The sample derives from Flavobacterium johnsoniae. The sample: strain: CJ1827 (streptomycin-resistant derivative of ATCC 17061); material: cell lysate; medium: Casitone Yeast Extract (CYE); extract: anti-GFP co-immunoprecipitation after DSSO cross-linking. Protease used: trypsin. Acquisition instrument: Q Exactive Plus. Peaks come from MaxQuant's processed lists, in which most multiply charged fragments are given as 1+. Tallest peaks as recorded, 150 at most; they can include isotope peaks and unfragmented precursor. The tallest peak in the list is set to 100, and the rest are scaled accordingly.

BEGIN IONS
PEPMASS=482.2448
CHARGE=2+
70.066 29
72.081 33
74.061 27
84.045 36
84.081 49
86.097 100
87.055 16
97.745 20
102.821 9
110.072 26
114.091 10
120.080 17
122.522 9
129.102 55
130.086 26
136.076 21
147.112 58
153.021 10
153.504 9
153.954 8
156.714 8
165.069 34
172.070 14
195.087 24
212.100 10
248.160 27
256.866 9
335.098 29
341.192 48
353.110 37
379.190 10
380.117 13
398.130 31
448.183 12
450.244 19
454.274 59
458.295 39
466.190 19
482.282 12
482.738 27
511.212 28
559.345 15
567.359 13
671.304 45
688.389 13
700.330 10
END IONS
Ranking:
#1 M[+15.9949]QETPLTK [confident]
Modified residues: oxidation on M1
Elemental formula: C40H70N10O15S
Theoretical neutral mass: 962.4743 Da
Error: +0.8 ppm
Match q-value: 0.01
Organism: Flavobacterium johnsoniae
Precursor neutral mass: 962.475 Da
Fragment matches: immonium L/I = 86.097, y1 = 147.112, y1-H2O = 129.102, immonium K-NH3 = 84.081, y4 = 458.295, immonium E-H2O = 84.045, immonium P = 70.066, immonium T = 74.061, y2 = 248.160, y1-NH3 = 130.086, precursor-CH4SO++ = 450.244, y5 = 559.345, y6 = 688.389, b2-CH4SO = 212.100